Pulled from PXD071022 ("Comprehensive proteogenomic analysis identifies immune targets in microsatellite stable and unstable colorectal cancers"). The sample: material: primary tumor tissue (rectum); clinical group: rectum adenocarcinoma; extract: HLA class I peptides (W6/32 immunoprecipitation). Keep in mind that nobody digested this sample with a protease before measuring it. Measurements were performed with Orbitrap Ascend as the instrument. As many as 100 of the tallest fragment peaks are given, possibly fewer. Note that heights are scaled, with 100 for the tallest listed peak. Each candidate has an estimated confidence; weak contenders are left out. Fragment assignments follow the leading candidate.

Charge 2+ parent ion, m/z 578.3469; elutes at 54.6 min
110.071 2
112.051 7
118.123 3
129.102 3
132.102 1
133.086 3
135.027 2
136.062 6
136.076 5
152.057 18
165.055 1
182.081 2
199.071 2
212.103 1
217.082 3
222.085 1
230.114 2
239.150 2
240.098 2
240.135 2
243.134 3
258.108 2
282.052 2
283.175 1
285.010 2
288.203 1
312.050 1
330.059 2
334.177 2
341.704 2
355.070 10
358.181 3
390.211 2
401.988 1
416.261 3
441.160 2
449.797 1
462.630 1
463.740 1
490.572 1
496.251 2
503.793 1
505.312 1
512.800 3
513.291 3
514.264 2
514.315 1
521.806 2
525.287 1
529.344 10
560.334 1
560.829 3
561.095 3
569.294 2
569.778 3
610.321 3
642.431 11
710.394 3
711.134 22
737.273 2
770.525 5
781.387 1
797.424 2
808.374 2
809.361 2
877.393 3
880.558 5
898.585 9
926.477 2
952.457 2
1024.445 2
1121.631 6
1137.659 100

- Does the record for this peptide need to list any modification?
  The answer is no.

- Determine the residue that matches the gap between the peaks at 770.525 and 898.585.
  It works out to 128.060, which fits glutamine (Q) (residue mass 128.059).

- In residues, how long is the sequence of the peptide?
  Its length is 9 residues.

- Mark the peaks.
  642.431: y5
529.344: y4
898.585: y7
770.525: y6
416.261: y3
610.321: b5-NH3
512.800: b8^2
240.098: b2-H2O
230.114: a2
258.108: b2
514.264: b4
496.251: b4-H2O
288.203: y2
503.793: b8-H2O^2
505.312: y8-H2O^2
449.797: y7^2
132.102: y1
514.315: y8^2

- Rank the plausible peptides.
  QEQKLLQRL
Est. probability: 99%

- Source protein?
  Microtubule-actin cross-linking factor 1, isoforms 6/7 (MACF1, O94854), residues 1512 to 1520 (other genes whose proteins hold it: 1).

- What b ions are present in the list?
  b2, b4 and b8.

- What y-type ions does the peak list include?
  y1, y2, y3, y4, y5, y6, y7 and y8.

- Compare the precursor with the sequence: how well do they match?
  Calculated m/z 578.3459 implies an error of +1.8 ppm.